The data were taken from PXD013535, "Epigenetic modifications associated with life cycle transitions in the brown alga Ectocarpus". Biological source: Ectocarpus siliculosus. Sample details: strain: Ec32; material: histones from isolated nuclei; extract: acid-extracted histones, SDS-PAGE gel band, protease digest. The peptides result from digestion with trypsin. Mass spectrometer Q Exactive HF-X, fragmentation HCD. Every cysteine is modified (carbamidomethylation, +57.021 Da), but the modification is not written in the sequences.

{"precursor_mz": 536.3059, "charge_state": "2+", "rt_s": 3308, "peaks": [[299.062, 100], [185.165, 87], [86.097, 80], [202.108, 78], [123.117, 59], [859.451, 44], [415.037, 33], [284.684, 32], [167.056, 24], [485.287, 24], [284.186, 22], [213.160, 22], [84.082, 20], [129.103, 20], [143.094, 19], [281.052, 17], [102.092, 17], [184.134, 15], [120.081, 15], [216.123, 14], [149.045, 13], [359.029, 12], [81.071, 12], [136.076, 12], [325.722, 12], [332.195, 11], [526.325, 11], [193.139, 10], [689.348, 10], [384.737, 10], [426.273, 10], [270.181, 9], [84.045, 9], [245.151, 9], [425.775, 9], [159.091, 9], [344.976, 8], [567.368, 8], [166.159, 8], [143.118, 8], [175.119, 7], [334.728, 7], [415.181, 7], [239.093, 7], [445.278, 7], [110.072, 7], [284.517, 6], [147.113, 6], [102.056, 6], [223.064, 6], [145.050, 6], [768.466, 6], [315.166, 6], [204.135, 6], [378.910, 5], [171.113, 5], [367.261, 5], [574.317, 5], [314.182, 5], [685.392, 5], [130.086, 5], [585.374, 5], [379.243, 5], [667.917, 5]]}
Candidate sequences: {"LVGLDEIQGK": 0.99}
Mods: none
Error: +0.1 ppm
Share of listed intensity explained: 34%
Backbone bonds with an ion: 8 of 9
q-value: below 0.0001
Protein: Thioredoxin (Esi_0023_0152, D8LJ01)
Position in protein: 448-457
Species: Ectocarpus siliculosus
Ions assigned:
- 185.165: a2
- 86.097: immonium L/I
- 859.451: y8
- 213.160: b2
- 84.082: immonium K-NH3
- 129.103: y1-H2O
- 332.195: y3
- 689.348: y6
- 270.181: b3
- 84.045: immonium E-H2O
- 415.181: int(GLDE)
- 445.278: y4
- 147.113: y1
- 102.056: immonium E
- 315.166: y3-NH3
- 204.135: y2
- 574.317: y5
- 314.182: y3-H2O
- 130.086: y1-NH3